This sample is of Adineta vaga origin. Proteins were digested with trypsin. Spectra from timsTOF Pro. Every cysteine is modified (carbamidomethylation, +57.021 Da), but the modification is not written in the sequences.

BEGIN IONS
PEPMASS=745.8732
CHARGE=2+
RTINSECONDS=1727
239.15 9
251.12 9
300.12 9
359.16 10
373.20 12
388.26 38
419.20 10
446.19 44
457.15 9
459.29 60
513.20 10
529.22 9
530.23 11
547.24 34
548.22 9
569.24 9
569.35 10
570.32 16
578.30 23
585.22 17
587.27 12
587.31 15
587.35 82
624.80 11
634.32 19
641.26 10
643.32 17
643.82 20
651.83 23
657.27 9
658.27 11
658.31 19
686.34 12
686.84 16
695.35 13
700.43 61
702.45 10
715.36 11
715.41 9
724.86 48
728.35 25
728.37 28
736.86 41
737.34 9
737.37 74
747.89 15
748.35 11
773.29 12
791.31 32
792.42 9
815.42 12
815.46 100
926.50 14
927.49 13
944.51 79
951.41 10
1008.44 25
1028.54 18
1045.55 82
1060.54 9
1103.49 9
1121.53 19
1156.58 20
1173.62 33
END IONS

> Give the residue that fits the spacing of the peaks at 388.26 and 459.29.
Observed difference: 71.03. Matching residue: alanine (A). Residue mass: 71.04.

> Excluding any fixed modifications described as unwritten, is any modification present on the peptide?
No modification to report.

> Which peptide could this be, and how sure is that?
  TSEQTEDIQALQK: 0.99

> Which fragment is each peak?
300.12  b3-18
359.16  int EQT
388.26  y3
446.19  b4
459.29  y4
529.22  b5-18
547.24  b5
570.32  y5-17
578.30  y10-18^2
587.31  y10^2
587.35  y5
643.32  y11-17^2
643.82  y11-17^2 M+1
651.83  y11^2
658.27  b6-18
686.34  y12-18^2
686.84  y12-17^2
695.35  y12^2
700.43  y6
736.86  precursor-18^2
737.37  precursor-17^2
773.29  b7-18
791.31  b7
815.46  y7
926.50  y8-18
944.51  y8
1045.55  y9
1103.49  b10
1156.58  y10-17
1173.62  y10

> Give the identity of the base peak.
Peak m/z 815.46 -> y7: the last 7 residues (DIQALQK), charge 1+.